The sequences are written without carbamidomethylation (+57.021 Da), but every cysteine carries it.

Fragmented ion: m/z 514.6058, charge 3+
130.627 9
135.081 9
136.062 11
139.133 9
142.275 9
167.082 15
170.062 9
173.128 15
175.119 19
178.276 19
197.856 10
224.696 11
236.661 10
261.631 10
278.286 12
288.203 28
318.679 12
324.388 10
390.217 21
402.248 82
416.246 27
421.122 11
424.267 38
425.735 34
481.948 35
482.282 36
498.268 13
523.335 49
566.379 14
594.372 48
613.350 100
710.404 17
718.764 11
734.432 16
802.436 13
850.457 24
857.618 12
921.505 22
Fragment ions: 175.119 [y1], 288.203 [y2], 390.217 [y7-H3PO4++], 416.246 [b9-H3PO4++], 424.267 [b4], 425.735 [y8-H3PO4++], 481.948 [parent-H3PO4+++], 482.282 [parent-H3PO4+++ iso1], 523.335 [b5], 566.379 [a6], 594.372 [b6], 613.350 [y5], 710.404 [y6], 734.432 [b8-H3PO4], 850.457 [y8-H3PO4], 921.505 [y9-H3PO4]
Peptide: RAPVVAAS(ph)PPPMIR (99%)
Matched intensity: 62%
Bonds covered: 7 of 13
Precursor neutral mass: 1540.796 Da

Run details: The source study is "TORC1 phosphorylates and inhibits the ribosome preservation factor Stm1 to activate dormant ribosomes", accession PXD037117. Organisms in this study: Saccharomyces cerevisiae and Homo sapiens. The mass spectrometer was Orbitrap Fusion Lumos.